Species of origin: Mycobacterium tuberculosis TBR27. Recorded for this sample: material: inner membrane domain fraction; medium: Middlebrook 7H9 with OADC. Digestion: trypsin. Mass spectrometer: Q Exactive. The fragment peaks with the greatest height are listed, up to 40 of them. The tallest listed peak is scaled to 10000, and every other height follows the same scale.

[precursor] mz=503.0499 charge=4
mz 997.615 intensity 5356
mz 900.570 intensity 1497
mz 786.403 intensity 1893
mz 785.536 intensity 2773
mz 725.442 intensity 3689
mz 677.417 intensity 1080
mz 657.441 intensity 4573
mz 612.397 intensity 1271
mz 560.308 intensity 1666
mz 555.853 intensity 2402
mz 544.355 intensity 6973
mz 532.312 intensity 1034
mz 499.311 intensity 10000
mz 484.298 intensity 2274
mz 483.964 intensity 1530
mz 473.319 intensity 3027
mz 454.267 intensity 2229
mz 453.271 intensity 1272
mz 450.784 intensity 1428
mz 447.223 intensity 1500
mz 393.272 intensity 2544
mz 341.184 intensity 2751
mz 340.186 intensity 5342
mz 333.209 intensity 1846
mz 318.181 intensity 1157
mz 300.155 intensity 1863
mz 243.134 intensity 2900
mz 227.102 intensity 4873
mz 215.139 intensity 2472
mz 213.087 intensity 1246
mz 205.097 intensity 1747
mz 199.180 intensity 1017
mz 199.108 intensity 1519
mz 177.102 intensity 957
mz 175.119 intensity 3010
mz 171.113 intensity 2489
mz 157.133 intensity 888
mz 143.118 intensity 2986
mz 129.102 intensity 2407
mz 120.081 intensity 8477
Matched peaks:
175.119	y(1)
473.319	y(4)
544.355	y(5)
657.441	y(6)
785.536	y(7)
393.272	y(7)²⁺
900.570	y(8)
450.784	y(8)²⁺
997.615	y(9)
499.311	y(9)²⁺
333.209	y(9)³⁺
555.853	y(10)²⁺
612.397	y(11)²⁺
725.442	y(13)²⁺
483.964	y(13)³⁺
205.097	b(2)
318.181	b(3)
447.223	b(4)
560.308	b(5)
786.403	b(7)
177.102	a(2)
532.312	a(5)
143.118	int. GL-CO
171.113	int. GL
199.108	int. PE-CO
213.087	int. PD
215.139	int. LE-CO
227.102	int. PE
243.134	int. LE
300.155	int. GLE
340.186	int. ELP
341.184	int. PDK
453.271	int. LELP
454.267	int. LPDK
120.081	imm. F
484.298	y(13)³⁺ iso1
Putative peptide: FGLELPELLPDKLAGIKR
Certainty: firm, 99%
Theoretical neutral mass: 2008.1721 Da; Precursor error: -0.8 ppm; Share of listed intensity explained: 95%; From protein: Multifunctional 2-oxoglutarate metabolism enzyme (kgd, P9WIS5); Observed mass: 2008.170 Da